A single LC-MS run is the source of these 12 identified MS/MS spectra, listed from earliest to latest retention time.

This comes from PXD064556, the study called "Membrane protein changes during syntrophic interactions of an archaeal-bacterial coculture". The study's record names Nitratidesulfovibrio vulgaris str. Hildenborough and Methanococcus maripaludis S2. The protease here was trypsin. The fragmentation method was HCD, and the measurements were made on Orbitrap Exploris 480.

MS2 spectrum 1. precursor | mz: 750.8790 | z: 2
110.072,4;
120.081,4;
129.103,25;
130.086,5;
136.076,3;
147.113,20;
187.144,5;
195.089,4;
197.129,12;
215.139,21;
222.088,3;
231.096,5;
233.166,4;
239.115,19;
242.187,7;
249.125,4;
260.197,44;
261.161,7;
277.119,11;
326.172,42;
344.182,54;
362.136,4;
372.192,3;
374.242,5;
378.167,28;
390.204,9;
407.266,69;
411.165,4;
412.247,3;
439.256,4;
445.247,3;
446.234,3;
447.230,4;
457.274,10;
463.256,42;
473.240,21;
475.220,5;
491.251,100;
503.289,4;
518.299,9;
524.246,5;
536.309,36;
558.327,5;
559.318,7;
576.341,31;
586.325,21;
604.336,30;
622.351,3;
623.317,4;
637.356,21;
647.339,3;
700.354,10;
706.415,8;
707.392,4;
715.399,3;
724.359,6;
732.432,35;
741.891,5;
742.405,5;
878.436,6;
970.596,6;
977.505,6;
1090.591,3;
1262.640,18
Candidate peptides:
1. THGDIVNFNENLK	0.99
Ions assigned:
110.07: imm H
120.08: imm F
129.10: y1-H2O
130.09: y1-NH3
147.11: y1
239.12: b2
242.19: y2-H2O
260.20: y2
374.24: y3
411.17: b4
503.29: y4
524.25: b5
623.32: b6
700.35: y12^2
878.44: y7
977.51: y8
1090.59: y9
1262.64: y11

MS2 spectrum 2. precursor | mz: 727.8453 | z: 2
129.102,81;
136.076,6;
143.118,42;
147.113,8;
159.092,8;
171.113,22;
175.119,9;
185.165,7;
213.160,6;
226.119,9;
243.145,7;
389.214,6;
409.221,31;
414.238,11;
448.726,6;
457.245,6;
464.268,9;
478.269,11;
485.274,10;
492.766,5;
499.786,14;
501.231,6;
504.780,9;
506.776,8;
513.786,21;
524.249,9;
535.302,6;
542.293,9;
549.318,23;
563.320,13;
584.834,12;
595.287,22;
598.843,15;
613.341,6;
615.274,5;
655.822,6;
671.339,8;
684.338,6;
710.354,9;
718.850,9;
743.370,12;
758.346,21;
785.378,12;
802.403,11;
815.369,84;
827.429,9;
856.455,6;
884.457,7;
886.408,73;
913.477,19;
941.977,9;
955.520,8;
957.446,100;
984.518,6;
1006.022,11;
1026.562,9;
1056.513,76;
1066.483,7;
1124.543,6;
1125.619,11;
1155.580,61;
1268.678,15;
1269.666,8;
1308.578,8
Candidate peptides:
1. SGWTYRWEGGGAK	0.90
Ions assigned:
129.10: y1-H2O
136.08: imm Y
147.11: y1
159.09: imm W
389.21: y5
501.23: y6-NH3
655.82: y11^2
684.34: y12^2
718.85: precursor-H2O^2
1066.48: b8
1124.54: y10
1308.58: b12
Probable co-eluting peptide: AVKDAGENKIVVAAGYADAYR/3 at m/z 727.72, with b2 171.11, y1 175.12, y3 409.22, b4 414.24, b5 485.27, y4 524.25, b6 542.29, y5 595.29, b7 671.34, y6 758.35, b8 785.38, y7 815.37, y8 886.41, b9 913.48, y9 957.45, b10 1026.56, y10 1056.51, y11 1155.58

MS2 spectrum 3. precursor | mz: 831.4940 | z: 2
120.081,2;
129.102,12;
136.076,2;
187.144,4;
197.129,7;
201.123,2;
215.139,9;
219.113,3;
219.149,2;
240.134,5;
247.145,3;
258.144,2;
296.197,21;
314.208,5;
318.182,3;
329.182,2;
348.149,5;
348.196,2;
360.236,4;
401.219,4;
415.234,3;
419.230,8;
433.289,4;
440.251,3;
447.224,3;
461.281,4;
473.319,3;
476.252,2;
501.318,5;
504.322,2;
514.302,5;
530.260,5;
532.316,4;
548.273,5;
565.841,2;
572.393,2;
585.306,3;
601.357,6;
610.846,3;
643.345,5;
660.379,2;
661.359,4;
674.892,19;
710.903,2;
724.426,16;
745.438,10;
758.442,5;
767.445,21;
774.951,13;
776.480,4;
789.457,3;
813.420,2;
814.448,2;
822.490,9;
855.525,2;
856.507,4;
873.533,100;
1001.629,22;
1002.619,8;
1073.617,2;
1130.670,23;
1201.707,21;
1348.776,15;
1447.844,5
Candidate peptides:
1. ITVFAEKPGFVIGRK	0.99
Ions assigned:
120.08: imm F
129.10: y1-H2O
187.14: a2
197.13: b2-H2O
201.12: TV internal
215.14: b2
219.11: FA internal
219.15: VF-CO internal
240.13: EK-H2O internal
247.15: VF internal
258.14: EK internal
296.20: b3-H2O
314.21: b3
318.18: VFA internal
329.18: AEK internal
360.24: y3
401.22: PGFV internal
419.23: TVFA internal
447.22: VFAE internal
461.28: b4
473.32: y4
476.25: FAEK internal
501.32: y9^2
504.32: a5
514.30: b5-H2O
532.32: b5
565.84: y10^2
572.39: y5
601.36: y11^2
643.35: b6-H2O
661.36: b6
674.89: y12^2
724.43: y13^2
758.44: b14^2
774.95: y14^2
776.48: y7
789.46: b7
822.49: precursor-H2O^2
856.51: y8-NH3
873.53: y8
1001.63: y9
1130.67: y10
1201.71: y11
1348.78: y12
1447.84: y13

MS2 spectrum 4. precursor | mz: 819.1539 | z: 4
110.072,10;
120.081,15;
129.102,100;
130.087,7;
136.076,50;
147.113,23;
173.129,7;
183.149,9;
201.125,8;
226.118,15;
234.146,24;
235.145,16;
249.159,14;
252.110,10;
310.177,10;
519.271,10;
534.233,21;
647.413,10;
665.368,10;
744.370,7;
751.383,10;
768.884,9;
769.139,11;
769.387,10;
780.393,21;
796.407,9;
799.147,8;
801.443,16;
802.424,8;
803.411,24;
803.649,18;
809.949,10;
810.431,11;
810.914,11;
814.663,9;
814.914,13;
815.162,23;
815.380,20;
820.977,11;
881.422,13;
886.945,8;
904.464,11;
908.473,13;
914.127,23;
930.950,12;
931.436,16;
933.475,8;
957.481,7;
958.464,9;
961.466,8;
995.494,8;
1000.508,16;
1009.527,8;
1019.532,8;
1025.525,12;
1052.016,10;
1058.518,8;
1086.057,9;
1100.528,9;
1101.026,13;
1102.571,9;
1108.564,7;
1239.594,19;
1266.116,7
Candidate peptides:
1. SNKGM[Oxidation]PLNAELNKVEMYVSDEKDFNAVSK	0.90
Ions assigned:
120.08: imm F
129.10: y1-H2O
130.09: y1-NH3
136.08: imm Y
147.11: y1
234.15: y2
519.27: y9^2
534.23: b5
665.37: y6
744.37: b7
768.88: y27^4
769.14: y27^4 13C
769.39: y27^4 13C2
780.39: y7
814.66: precursor-H2O^4
814.91: precursor-H2O^4 13C
815.16: precursor-H2O^4 13C2
881.42: y15^2
886.95: b16^2
914.13: y24^3
930.95: y16^2
1019.53: y9-H2O
1052.02: y18^2
1058.52: b10
1108.56: y19^2
1239.59: y11

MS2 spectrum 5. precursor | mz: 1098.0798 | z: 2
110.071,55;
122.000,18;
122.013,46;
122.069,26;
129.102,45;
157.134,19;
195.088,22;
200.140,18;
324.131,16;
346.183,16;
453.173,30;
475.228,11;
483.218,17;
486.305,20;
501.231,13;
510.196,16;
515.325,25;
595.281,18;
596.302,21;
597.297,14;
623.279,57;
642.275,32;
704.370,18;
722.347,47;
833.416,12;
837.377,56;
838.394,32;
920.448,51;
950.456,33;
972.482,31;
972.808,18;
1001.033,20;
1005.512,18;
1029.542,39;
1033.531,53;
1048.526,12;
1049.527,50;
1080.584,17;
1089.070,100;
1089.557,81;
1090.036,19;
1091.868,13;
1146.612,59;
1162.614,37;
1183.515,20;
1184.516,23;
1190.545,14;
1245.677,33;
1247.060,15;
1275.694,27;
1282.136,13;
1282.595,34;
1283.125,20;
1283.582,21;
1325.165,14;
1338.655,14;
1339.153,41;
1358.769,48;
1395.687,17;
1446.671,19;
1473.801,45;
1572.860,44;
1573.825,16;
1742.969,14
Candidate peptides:
1. HGEEGIVDLVILSETKEGNR	0.99
Ions assigned:
110.07: imm H
195.09: b2
324.13: b3
346.18: y3
453.17: b4
475.23: y4
510.20: b5
595.28: a6
623.28: b6
704.37: y6
722.35: b7
833.42: y7
837.38: b8
920.45: y8
950.46: b9
1001.03: y18^2
1029.54: y19^2
1033.53: y9
1049.53: b10
1089.07: precursor-H2O^2
1089.56: precursor-NH3^2
1146.61: y10
1162.61: b11
1245.68: y11
1275.69: b12
1358.77: y12
1473.80: y13
1572.86: y14
1742.97: y16

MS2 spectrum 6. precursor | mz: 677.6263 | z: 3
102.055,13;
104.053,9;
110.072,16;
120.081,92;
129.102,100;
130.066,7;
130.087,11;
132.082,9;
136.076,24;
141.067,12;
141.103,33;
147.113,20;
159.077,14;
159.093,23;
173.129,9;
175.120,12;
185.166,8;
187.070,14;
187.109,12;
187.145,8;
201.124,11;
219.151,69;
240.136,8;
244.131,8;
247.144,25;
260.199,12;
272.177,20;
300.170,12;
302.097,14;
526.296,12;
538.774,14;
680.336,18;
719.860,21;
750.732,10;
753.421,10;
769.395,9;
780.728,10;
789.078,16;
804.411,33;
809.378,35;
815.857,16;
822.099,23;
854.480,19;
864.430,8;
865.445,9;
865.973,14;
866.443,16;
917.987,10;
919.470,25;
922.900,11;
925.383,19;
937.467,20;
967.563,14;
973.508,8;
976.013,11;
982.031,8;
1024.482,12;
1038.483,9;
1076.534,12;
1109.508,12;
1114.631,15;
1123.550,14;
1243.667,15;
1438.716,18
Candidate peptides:
1. GEDVDYDKALEEMEEMK	0.90
Ions assigned:
102.06: imm E
104.05: imm M
129.10: y1-H2O
130.09: y1-NH3
136.08: imm Y
147.11: y1
159.08: a2
187.07: b2
302.10: b3
815.86: y13^2
922.90: y15^2
Probable co-eluting peptide: LWASNSTIGKDVPFAWKEVEYGGR/4 at m/z 678.35, with y1 175.12, b2 300.17, y6 680.34, y7 809.38, y8 937.47, y9 1123.55, y12 1438.72

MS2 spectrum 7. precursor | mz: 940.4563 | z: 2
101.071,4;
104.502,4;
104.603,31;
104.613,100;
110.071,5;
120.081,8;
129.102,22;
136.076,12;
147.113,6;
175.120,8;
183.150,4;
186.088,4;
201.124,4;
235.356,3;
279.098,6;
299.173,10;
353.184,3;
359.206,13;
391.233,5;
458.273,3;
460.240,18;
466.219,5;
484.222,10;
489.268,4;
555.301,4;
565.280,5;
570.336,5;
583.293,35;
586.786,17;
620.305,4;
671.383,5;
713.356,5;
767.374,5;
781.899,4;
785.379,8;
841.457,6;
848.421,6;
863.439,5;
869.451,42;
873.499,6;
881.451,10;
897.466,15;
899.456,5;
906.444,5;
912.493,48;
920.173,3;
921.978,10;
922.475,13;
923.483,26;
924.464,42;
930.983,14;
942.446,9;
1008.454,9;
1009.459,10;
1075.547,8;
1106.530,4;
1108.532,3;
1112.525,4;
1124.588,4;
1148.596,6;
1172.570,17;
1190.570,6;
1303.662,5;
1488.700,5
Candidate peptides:
1. YDIGQLNDIEVMDVQK	0.90
Ions assigned:
101.07: imm Q
129.10: y1-H2O
136.08: imm Y
147.11: y1
279.10: b2
489.27: y4
586.79: y10-H2O^2
620.31: y5
848.42: y7
1172.57: y10-H2O
1190.57: y10
1303.66: y11

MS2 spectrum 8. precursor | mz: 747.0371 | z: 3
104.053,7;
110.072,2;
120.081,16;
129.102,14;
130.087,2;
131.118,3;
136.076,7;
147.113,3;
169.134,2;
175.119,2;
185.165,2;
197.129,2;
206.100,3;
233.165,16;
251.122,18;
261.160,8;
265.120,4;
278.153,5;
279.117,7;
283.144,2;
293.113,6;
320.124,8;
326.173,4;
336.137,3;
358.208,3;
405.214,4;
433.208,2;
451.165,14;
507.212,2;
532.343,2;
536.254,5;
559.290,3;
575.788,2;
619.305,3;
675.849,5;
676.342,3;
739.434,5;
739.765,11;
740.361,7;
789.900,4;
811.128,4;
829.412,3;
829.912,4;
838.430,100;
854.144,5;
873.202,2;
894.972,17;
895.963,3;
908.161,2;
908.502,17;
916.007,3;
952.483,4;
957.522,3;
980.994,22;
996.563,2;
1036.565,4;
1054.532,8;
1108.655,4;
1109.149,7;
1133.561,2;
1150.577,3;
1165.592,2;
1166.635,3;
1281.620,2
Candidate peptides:
1. MFGDIPVEISPMYEGERIR	0.99
Ions assigned:
104.05: imm M
120.08: imm F
136.08: imm Y
169.13: PV-CO internal
175.12: y1
197.13: PV internal
251.12: a2
265.12: YE-CO internal
279.12: b2
293.11: YE internal
320.12: FGD internal
326.17: DIP internal
336.14: b3
433.21: FGDI internal
451.17: b4
575.79: y9^2
619.31: y10^2
675.85: y11^2
740.36: y12^2
789.90: y13^2
829.91: y14-NH3^2
838.43: y14^2
894.97: y15^2
952.48: y16^2
980.99: y17^2
1054.53: y18^2
1150.58: y9

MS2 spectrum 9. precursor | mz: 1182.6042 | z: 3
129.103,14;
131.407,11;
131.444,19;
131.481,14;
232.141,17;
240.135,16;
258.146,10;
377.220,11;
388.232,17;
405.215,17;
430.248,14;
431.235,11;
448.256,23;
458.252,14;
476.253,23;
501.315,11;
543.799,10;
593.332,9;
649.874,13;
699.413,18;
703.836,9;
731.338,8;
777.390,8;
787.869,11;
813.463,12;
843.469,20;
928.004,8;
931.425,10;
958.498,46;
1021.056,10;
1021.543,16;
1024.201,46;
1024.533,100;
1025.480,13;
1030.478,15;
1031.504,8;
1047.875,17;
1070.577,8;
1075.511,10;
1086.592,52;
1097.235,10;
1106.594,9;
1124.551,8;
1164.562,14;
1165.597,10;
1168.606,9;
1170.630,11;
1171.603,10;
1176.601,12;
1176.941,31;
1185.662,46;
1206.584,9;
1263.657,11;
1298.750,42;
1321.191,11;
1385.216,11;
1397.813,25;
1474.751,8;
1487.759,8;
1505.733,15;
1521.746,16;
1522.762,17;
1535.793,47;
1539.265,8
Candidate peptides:
1. GSLFAPGFKDADEAVSVNDEVVIVKDNEVLGVGR	0.90
Ions assigned:
232.14: y2
240.14: b3-H2O
258.15: b3
377.22: a4
388.23: y4
405.22: b4
430.25: PGFK internal
448.26: a5
476.25: b5
501.32: y5
543.80: y10^2
593.33: y11^2
649.87: y12^2
699.41: y13^2
703.84: b14^2
777.39: b8
787.87: b16-H2O^2
813.46: y15^2
843.47: y8
928.00: y17^2
958.50: y9
1021.06: y19^2
1025.48: b20^2
1070.58: y20^2
1086.59: y10
1124.55: b22^2
1170.63: y22^2
1176.60: precursor-H2O^3
1176.94: precursor-NH3^3
1185.66: y11
1206.58: b12
1263.66: y24^2
1298.75: y12
1321.19: y25^2
1385.22: y26^2
1397.81: y13
1505.73: b15
1535.79: y29^2

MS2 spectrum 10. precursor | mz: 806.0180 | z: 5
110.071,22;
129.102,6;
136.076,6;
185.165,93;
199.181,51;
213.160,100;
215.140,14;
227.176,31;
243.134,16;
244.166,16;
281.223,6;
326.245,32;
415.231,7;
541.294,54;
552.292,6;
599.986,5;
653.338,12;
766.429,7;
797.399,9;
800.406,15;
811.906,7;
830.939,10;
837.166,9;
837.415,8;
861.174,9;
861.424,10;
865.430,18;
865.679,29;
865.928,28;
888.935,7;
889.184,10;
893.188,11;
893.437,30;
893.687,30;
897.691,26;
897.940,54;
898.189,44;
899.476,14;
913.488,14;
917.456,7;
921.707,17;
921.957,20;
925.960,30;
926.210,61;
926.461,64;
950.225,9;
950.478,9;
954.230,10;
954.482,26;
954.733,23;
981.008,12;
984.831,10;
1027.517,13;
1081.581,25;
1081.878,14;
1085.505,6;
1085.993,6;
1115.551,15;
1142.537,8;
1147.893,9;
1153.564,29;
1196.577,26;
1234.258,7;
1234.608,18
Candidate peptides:
1. VLILENTYQTTERDEFIYHELISHPALFTHGNPK	0.99
Ions assigned:
110.07: imm H
129.10: y1-H2O
136.08: imm Y
185.17: a2
199.18: LI-CO internal
213.16: b2
215.14: LE-CO internal
227.18: LI internal
243.13: LE internal
244.17: y2
326.25: b3
415.23: y4
541.29: y10^2
552.29: y5
599.99: y16^3
653.34: y6
766.43: y14^2
800.41: y7
830.94: y15^2
899.48: y16^2
913.49: y8
917.46: y23^3
981.01: y17^2
984.83: y25^3
1027.52: y26^3
1081.58: y10
1081.88: y27^3
1115.55: y28^3
1153.56: y29^3
1196.58: y30^3

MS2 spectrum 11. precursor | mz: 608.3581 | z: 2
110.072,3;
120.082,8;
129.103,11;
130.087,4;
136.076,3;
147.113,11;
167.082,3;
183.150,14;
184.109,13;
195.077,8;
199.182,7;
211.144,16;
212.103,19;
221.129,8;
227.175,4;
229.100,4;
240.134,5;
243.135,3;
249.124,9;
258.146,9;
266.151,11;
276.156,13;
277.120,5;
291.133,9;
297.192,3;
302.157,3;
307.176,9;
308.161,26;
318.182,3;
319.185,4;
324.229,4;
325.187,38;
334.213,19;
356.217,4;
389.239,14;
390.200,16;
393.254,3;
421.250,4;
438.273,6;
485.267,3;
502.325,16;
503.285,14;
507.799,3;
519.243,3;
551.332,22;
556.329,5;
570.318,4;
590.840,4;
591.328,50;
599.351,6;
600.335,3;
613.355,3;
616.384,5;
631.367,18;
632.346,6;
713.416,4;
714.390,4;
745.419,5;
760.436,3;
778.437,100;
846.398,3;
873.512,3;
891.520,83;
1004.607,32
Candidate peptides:
1. NPLIFELLEK	0.99
Ions assigned:
120.08: imm F
129.10: y1-H2O
130.09: y1-NH3
147.11: y1
183.15: PL-CO internal
184.11: a2
195.08: b2-NH3
199.18: LI-CO internal
211.14: PL internal
212.10: b2
227.18: LI internal
243.14: EL internal
249.12: FE-CO internal
258.15: y2-H2O
276.16: y2
277.12: FE internal
297.19: a3
307.18: b3-H2O
308.16: b3-NH3
324.23: PLI internal
325.19: b3
356.22: ELL internal
389.24: y3
390.20: IFE internal
421.25: b4-NH3
438.27: b4
502.33: y4
503.29: LIFE internal
551.33: y9^2
599.35: precursor-H2O^2
613.36: y5-H2O
631.37: y5
714.39: b6
778.44: y6
873.51: y7-H2O
891.52: y7
1004.61: y8

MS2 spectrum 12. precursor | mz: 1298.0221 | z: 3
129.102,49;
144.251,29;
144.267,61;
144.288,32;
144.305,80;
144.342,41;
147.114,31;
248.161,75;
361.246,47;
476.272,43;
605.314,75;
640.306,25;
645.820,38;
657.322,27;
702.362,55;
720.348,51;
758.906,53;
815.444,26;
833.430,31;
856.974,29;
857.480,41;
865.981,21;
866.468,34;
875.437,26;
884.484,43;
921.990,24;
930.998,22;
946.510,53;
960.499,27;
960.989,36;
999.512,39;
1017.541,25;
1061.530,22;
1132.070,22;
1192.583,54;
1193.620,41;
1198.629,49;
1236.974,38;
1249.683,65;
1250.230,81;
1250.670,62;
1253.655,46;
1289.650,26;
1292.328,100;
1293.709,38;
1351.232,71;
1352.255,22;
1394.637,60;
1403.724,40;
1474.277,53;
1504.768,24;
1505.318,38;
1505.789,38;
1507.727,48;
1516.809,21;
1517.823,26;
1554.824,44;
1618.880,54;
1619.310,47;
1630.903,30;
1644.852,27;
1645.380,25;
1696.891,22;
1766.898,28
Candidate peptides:
1. IADNSGVKVDQYIIITELGINKISDMDILDEDITK	0.99
Ions assigned:
129.10: y1-H2O
147.11: y1
248.16: y2
361.25: y3
476.27: y4
605.31: y5
640.31: b7-NH3
645.82: b12^2
657.32: b7
702.36: b13^2
720.35: y6
758.91: b14^2
815.44: b15^2
833.43: y7
856.97: b16-H2O^2
857.48: b16-H2O^2 13C
865.98: b16^2
866.47: b9-H2O
875.44: y15^2
884.48: b9
921.99: b17-NH3^2
946.51: y8
960.50: y17^2
999.51: b10
1061.53: y9
1132.07: y20^2
1192.58: y10
1249.68: b23^2
1292.33: precursor-NH3^3
1394.64: y12
1403.72: b13
1504.77: y26^2
1507.73: y13
1516.81: b14
1517.82: b14 13C